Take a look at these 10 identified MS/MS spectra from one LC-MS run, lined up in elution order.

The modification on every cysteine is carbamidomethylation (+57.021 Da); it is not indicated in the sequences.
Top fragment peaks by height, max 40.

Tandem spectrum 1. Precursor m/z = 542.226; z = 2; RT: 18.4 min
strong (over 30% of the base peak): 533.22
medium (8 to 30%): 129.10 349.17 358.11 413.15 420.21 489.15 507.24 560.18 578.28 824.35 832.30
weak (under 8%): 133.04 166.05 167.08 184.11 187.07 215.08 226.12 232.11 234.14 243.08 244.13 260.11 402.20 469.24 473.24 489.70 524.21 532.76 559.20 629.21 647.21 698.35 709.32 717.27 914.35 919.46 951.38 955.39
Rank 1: QMDMASADKS, confident, 99%
Modified residues: none | Calculated monoisotopic mass: 1082.4372 Da | Measured neutral mass: 1082.437 Da
Peak identities: internal AD at 187.07, a2 at 232.11, y2 at 234.14, b2-NH3 at 243.08, internal DK at 244.13, b2 at 260.11, y3 at 349.17, b3-NH3 at 358.11, y4-H2O at 402.20, y4 at 420.21, b4-NH3 at 489.15, b9^2 at 489.70, y5 at 507.24, prec-H2O^2 at 533.22, b5-H2O at 559.20, b5-NH3 at 560.18, y6 at 578.28, b6-NH3 at 647.21, y7 at 709.32, b7-H2O at 717.27, y8 at 824.35, b8-H2O at 832.30, y9 at 955.39

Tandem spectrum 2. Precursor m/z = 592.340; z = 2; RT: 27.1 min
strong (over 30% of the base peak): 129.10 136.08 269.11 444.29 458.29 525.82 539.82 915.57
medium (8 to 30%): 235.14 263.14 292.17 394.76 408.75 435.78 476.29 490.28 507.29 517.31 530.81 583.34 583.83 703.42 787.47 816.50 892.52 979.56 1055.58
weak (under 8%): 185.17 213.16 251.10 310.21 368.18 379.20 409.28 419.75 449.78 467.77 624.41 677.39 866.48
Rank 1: KYSKPVLVYS, confident, 99%
Modified residues: none | Calculated monoisotopic mass: 1182.6649 Da | Measured neutral mass: 1182.665 Da
Peak identities: immonium Y at 136.08, internal VL-CO at 185.17, internal VL at 213.16, internal VY-CO at 235.14, y2-H2O at 251.10, internal VY at 263.14, y2 at 269.11, b2 at 292.17, internal PVL at 310.21, y3 at 368.18, b3 at 379.20, b7^2 at 408.75, internal PVLV at 409.28, b8-NH3^2 at 449.78, b8^2 at 458.29, b4 at 507.29, b9-H2O^2 at 530.81, b9^2 at 539.82, prec-H2O^2 at 583.34, prec-NH3^2 at 583.83, y6 at 677.39, b6 at 703.42, y7-H2O at 787.47, b7 at 816.50, y8 at 892.52, b8 at 915.57, y9 at 1055.58

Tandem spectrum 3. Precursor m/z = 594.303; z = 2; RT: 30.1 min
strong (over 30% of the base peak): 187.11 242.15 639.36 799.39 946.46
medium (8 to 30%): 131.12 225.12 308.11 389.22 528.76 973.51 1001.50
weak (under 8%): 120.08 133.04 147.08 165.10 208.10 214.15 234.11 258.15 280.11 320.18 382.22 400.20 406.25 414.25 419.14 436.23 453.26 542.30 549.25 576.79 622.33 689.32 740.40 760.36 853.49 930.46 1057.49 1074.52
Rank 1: LQFCPQRAPA, confident, 99%
Modified residues: only the fixed ones | Calculated monoisotopic mass: 1186.5917 Da | Measured neutral mass: 1186.591 Da
Peak identities: immonium F at 120.08, immonium C(cam) at 133.04, y2 at 187.11, a2 at 214.15, b2-NH3 at 225.12, b2 at 242.15, y3 at 258.15, internal FC-CO at 280.11, internal FC at 308.11, y6^2 at 320.18, internal PQR at 382.22, b3 at 389.22, y7^2 at 400.20, y4 at 414.25, internal PQRA at 453.26, y5 at 542.30, b4 at 549.25, y6-NH3 at 622.33, y6 at 639.36, y7 at 799.39, b7 at 930.46, y8 at 946.46, a8 at 973.51, b8 at 1001.50, y9-NH3 at 1057.49, y9 at 1074.52

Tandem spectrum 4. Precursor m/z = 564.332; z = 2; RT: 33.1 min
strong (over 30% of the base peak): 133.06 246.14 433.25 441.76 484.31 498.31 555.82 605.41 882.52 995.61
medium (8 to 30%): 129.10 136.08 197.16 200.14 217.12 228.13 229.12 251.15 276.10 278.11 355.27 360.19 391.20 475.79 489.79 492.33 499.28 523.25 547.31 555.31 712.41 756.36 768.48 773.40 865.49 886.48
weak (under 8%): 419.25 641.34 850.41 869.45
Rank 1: KIIHLYNLN, confident, 99%
Modified residues: none | Calculated monoisotopic mass: 1126.6499 Da | Measured neutral mass: 1126.649 Da
Peak identities: y1 at 133.06, immonium Y at 136.08, y2-H2O at 228.13, y2-NH3 at 229.12, y2 at 246.14, internal IH at 251.15, internal YN at 278.11, b3 at 355.27, y3 at 360.19, internal LYN at 391.20, b7-NH3^2 at 433.25, b7^2 at 441.76, b8-NH3^2 at 489.79, b4 at 492.33, b8^2 at 498.31, y4 at 523.25, prec-NH3^2 at 555.82, b5 at 605.41, y6-NH3 at 756.36, b6 at 768.48, y6 at 773.40, b7-NH3 at 865.49, y7-NH3 at 869.45, b7 at 882.52, y7 at 886.48, b8 at 995.61

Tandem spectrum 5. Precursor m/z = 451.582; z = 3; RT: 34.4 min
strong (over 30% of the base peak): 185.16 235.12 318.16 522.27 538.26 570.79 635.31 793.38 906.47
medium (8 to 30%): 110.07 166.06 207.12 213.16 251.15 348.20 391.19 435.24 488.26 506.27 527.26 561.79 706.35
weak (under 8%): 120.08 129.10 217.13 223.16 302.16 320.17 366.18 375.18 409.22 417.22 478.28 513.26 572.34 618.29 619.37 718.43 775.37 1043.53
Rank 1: LVPHLSAPFSRE, confident, 99%
Modified residues: none | Calculated monoisotopic mass: 1351.7248 Da | Measured neutral mass: 1351.724 Da
Peak identities: immonium H at 110.07, immonium F at 120.08, a2 at 185.16, internal PH-CO at 207.12, b2 at 213.16, internal HL-CO at 223.16, internal PH at 235.12, internal HL at 251.15, y5^2 at 318.16, internal PHL at 348.20, y3 at 391.19, internal HLSA at 409.22, internal PHLS at 435.24, internal PFSR at 488.26, internal PHLSA at 506.27, y9-H2O^2 at 513.26, y9^2 at 522.27, y4 at 538.26, y10-H2O^2 at 561.79, y10^2 at 570.79, y5-NH3 at 618.29, y5 at 635.31, y6 at 706.35, b7 at 718.43, y7-H2O at 775.37, y7 at 793.38, y8 at 906.47, y9 at 1043.53

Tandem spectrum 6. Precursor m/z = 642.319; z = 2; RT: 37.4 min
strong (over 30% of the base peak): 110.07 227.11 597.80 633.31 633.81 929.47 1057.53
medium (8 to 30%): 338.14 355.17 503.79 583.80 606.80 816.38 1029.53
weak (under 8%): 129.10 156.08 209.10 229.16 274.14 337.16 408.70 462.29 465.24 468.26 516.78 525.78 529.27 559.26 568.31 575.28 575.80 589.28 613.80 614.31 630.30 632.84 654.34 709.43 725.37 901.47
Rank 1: CRLEAWLQHA, confident, 99%
Modified residues: only the fixed ones | Calculated monoisotopic mass: 1282.6241 Da | Measured neutral mass: 1282.623 Da
Peak identities: immonium H at 110.07, y2-H2O at 209.10, y2 at 227.11, y3-H2O at 337.16, y3-NH3 at 338.14, y3 at 355.17, b6^2 at 408.70, b7^2 at 465.24, y4 at 468.26, b8^2 at 529.27, b9-NH3^2 at 589.28, b9^2 at 597.80, b5 at 630.30, prec-H2O^2 at 633.31, prec-NH3^2 at 633.81, y5 at 654.34, y6 at 725.37, b6 at 816.38, a7 at 901.47, b7 at 929.47, a8 at 1029.53, b8 at 1057.53

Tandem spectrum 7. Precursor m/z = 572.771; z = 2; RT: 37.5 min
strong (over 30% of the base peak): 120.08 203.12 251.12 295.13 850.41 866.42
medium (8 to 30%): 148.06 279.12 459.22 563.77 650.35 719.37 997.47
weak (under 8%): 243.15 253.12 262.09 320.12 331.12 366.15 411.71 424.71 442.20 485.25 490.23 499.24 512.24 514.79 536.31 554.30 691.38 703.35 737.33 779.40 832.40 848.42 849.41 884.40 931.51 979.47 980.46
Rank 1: FMSENKIFE, confident, 99%
Modified residues: none | Calculated monoisotopic mass: 1143.5270 Da | Measured neutral mass: 1143.527 Da
Peak identities: immonium F at 120.08, y1 at 148.06, internal NK at 243.15, a2 at 251.12, b2 at 279.12, y2 at 295.13, internal SEN at 331.12, b3 at 366.15, y7-H2O^2 at 424.71, internal SENK at 459.22, b8-H2O^2 at 490.23, b8^2 at 499.24, y4 at 536.31, prec-H2O^2 at 563.77, y5 at 650.35, b6 at 737.33, y6 at 779.40, b7-H2O at 832.40, y7-H2O at 848.42, y7-H2O isotope at 849.41, b7 at 850.41, y7 at 866.42, b8-H2O at 979.47, b8-NH3 at 980.46, b8 at 997.47

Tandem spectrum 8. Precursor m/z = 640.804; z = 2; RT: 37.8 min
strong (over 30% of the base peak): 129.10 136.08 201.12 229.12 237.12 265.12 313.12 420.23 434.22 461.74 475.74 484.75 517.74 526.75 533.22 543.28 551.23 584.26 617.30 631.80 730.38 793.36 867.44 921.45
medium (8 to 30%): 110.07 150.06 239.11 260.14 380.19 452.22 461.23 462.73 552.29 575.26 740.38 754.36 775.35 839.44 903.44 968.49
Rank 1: LDMKEIHTYM, confident, 99%
Modified residues: none | Calculated monoisotopic mass: 1279.5941 Da | Measured neutral mass: 1279.593 Da
Peak identities: immonium H at 110.07, immonium Y at 136.08, y1 at 150.06, a2 at 201.12, b2 at 229.12, internal TY-CO at 237.12, internal HT at 239.11, internal MK at 260.14, internal TY at 265.12, y2 at 313.12, internal EIH at 380.19, b7^2 at 434.22, y7-H2O^2 at 452.22, y7^2 at 461.23, b8-H2O^2 at 475.74, b8^2 at 484.75, y8-H2O^2 at 517.74, y8^2 at 526.75, y4-H2O at 533.22, y4 at 551.23, y9-H2O^2 at 575.26, y9^2 at 584.26, b5 at 617.30, prec-H2O^2 at 631.80, b6 at 730.38, y6-H2O at 775.35, y6 at 793.36, a7 at 839.44, b7 at 867.44, y7-H2O at 903.44, y7 at 921.45, b8 at 968.49

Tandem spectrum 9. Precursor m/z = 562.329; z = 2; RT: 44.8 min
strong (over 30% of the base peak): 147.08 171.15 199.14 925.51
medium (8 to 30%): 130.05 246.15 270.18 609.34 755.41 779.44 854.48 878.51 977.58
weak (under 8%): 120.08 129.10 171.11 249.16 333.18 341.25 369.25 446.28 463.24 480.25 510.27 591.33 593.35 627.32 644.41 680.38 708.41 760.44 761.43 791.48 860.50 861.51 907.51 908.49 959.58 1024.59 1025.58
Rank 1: VVAVKFFSVQ, confident, 99%
Modified residues: none | Calculated monoisotopic mass: 1122.6437 Da | Measured neutral mass: 1122.643 Da
Peak identities: immonium F at 120.08, y1-NH3 at 130.05, y1 at 147.08, internal VA at 171.11, a2 at 171.15, b2 at 199.14, y2 at 246.15, b3 at 270.18, y3 at 333.18, a4 at 341.25, b4 at 369.25, internal AVKF at 446.28, y4 at 480.25, internal KFFS at 510.27, y5 at 627.32, b6 at 644.41, y6 at 755.41, b7 at 791.48, y7 at 854.48, b8-H2O at 860.50, b8 at 878.51, y8-H2O at 907.51, y8-NH3 at 908.49, y8 at 925.51, b9-H2O at 959.58, b9 at 977.58, y9 at 1024.59

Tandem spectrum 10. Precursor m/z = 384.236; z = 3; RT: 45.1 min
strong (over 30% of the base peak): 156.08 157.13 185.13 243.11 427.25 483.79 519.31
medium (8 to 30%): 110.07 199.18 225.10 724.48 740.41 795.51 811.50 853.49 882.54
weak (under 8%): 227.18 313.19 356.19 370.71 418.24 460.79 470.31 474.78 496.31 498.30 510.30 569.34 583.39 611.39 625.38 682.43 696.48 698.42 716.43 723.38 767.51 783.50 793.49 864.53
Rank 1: LALIDRLISH, confident, 99%
Modified residues: none | Calculated monoisotopic mass: 1149.6870 Da | Measured neutral mass: 1149.686 Da
Peak identities: immonium H at 110.07, y1 at 156.08, a2 at 157.13, b2 at 185.13, internal LI-CO at 199.18, y2-H2O at 225.10, internal LI at 227.18, y2 at 243.11, y5^2 at 313.19, y3 at 356.19, y6^2 at 370.71, y7-H2O^2 at 418.24, y7^2 at 427.25, internal RLIS at 470.31, y8-H2O^2 at 474.78, y8^2 at 483.79, internal LIDR at 498.30, y9-H2O^2 at 510.30, y9^2 at 519.31, y5 at 625.38, b6 at 682.43, y6-NH3 at 723.38, y6 at 740.41, a7 at 767.51, b7 at 795.51, y7 at 853.49

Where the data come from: Recorded for this sample: run type: standard. Ions fragmented via HCD. Origin: chemical peptide synthesis.